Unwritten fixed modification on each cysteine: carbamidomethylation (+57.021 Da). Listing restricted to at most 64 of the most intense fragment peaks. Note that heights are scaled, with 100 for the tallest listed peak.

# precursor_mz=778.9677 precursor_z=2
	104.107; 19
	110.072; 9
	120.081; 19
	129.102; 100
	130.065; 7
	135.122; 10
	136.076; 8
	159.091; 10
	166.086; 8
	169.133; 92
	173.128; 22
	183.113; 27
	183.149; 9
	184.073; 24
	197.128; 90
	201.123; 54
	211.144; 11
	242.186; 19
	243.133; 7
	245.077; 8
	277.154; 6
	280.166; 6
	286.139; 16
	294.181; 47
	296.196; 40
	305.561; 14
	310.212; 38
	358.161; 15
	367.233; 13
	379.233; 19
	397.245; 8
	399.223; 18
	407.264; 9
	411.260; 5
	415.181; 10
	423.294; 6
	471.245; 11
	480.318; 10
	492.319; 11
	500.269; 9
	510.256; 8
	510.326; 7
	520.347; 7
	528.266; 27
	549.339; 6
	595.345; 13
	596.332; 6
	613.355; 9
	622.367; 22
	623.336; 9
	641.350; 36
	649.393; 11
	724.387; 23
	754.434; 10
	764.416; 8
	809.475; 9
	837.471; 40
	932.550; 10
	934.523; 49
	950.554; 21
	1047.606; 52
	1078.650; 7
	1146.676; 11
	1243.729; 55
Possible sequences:
#1 ISLPVIGLDELLKF, 99%
PTMs: none
Formula: C75H125N15O20
Monoisotopic mass: 1555.9225 Da
Error: -1.1 ppm
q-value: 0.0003
From protein: Sarcoplasmic/endoplasmic reticulum calcium ATPase 1 (Atp2a1, Q8R429)
Organism: Mus musculus
Observed mass: 1555.921 Da
Cleavage: one end was not made by the enzyme
Fragment ions: 166.086 = y_1, 294.181 = y_2, 407.264 = y_3, 520.347 = y_4, 649.393 = y_5, 764.416 = y_6, 934.523 = y_8, 1047.606 = y_9, 1146.676 = y_10, 1243.729 = y_11, 622.367 = y_11 2+, 201.123 = b_2, 411.260 = b_4, 510.326 = b_5, 277.154 = y_2-NH3, 183.113 = b_2-H2O, 296.196 = b_3-H2O, 492.319 = b_5-H2O, 173.128 = a_2, 286.139 = int. GLD, 310.212 = int. LPV, 358.161 = int. LDE, 367.233 = int. PVIG, 397.245 = int. SLPV, 399.223 = int. IGLD, 415.181 = int. GLDE, 423.294 = int. LPVI, 471.245 = int. LDEL, 480.318 = int. PVIGL, 595.345 = int. PVIGLD, 120.081 = imm F

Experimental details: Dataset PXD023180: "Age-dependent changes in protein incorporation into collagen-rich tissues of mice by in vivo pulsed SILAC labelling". The sample originates from Mus musculus. Sample details: treatment: pulsed SILAC heavy lysine diet. Proteins were cut into peptides with trypsin. Fragment ions were generated by HCD.